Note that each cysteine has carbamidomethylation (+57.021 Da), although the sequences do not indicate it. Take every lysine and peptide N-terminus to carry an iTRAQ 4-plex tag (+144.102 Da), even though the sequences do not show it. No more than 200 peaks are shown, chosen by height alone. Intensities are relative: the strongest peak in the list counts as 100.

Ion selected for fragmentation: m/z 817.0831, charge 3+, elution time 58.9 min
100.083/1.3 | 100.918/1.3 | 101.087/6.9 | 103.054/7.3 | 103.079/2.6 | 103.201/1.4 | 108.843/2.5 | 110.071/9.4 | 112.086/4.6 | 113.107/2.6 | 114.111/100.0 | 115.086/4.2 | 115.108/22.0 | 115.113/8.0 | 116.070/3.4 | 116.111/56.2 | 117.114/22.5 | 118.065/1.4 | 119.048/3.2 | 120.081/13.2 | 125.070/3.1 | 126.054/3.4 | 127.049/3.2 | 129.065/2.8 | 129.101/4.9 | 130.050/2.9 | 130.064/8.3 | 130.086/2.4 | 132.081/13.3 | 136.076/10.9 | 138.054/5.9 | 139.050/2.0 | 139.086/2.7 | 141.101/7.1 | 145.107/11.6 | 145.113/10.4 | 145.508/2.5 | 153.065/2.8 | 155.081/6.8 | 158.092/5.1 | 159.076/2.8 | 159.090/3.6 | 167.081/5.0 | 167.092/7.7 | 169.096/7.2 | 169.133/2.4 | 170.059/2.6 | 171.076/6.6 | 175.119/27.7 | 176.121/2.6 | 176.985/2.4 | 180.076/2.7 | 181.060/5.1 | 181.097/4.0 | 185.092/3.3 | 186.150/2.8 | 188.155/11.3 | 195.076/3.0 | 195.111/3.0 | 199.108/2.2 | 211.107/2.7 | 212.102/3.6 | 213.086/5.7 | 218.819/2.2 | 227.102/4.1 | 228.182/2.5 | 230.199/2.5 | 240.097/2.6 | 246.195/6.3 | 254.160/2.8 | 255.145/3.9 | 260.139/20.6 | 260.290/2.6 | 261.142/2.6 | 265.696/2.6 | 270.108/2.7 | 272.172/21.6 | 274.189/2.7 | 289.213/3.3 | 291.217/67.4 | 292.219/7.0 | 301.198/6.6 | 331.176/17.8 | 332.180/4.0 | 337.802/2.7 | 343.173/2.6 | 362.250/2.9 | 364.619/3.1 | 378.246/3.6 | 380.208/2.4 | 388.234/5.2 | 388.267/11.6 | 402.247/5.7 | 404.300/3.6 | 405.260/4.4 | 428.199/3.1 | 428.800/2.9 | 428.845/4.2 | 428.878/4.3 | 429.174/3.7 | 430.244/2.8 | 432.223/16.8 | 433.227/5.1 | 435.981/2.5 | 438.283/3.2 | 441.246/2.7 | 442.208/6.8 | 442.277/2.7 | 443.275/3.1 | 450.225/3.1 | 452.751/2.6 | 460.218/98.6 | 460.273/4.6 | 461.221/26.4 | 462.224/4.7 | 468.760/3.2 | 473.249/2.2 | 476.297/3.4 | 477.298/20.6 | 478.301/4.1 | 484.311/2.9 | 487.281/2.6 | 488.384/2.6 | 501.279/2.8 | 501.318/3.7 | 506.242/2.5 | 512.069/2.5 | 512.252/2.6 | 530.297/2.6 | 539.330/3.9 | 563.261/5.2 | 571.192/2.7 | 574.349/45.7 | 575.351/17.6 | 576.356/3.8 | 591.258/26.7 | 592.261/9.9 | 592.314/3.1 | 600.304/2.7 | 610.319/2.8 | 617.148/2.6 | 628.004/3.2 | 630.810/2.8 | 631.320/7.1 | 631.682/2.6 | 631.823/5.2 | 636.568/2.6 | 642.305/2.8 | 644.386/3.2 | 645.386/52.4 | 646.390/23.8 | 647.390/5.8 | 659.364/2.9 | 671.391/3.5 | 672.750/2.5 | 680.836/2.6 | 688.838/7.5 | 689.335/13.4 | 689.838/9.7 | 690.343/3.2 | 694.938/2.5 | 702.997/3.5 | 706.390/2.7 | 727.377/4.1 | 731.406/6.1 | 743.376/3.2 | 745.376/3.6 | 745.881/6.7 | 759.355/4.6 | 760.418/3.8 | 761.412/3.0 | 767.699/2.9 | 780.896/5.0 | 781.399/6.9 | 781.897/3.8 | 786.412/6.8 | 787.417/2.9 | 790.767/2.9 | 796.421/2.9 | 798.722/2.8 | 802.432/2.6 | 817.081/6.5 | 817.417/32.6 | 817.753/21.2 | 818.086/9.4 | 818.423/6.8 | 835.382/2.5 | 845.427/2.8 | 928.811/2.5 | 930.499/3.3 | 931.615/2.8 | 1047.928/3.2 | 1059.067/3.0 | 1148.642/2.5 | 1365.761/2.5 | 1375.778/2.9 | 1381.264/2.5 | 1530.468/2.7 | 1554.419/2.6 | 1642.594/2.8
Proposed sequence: DAEMPATEKDLAEDAPWK
Posterior probability: 0.99
Formula: C99[13C]9H169N24[15N]3O35S
Error: +2.7 ppm
Cleavages seen: 14 of 17
Measured neutral mass: 2448.227 Da
What each peak is:
- reporter ion, 114.111
- reporter ion, 115.108
- reporter ion, 115.113
- reporter ion, 116.111
- reporter ion, 117.114
- internal PA-CO, 141.101
- imm. W, 159.090
- internal PA, 169.096
- b1, 260.139
- b1 isotope, 261.142
- y1-NH3, 274.189
- y1, 291.217
- y1 isotope, 292.219
- b2, 331.176
- b2 isotope, 332.180
- internal KD, 388.234
- internal EK, 402.247
- a3, 432.223
- a3 isotope, 433.227
- b3-H2O, 442.208
- b3, 460.218
- y2-NH3, 460.273
- b3 isotope, 461.221
- b3 2nd isotope, 462.224
- y2, 477.298
- y2 isotope, 478.301
- internal KDL, 501.318
- a4, 563.261
- y3, 574.349
- y3 isotope, 575.351
- y3 2nd isotope, 576.356
- b4, 591.258
- b4 isotope, 592.261
- b9++, 631.320
- b9++ isotope, 631.823
- y4, 645.386
- y4 isotope, 646.390
- y4 2nd isotope, 647.390
- internal PATEK, 671.391
- b10++, 688.838
- y5-NH3, 743.376
- b11++, 745.376
- b6, 759.355
- y5, 760.418
- b12++, 780.896
- b12++ isotope, 781.399
- b12++ 2nd isotope, 781.897
- y11-H2O++, 786.412
- precursor+++, 817.081
- b13++, 845.427

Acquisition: The sample was sourced from Homo sapiens. The sample: material: brain vessel tissue; groups in itraq mix: control and three intracranial aneurysm subgroups (pooled). The digesting enzyme was trypsin. MS2 spectra: HCD, acquired on LTQ Orbitrap.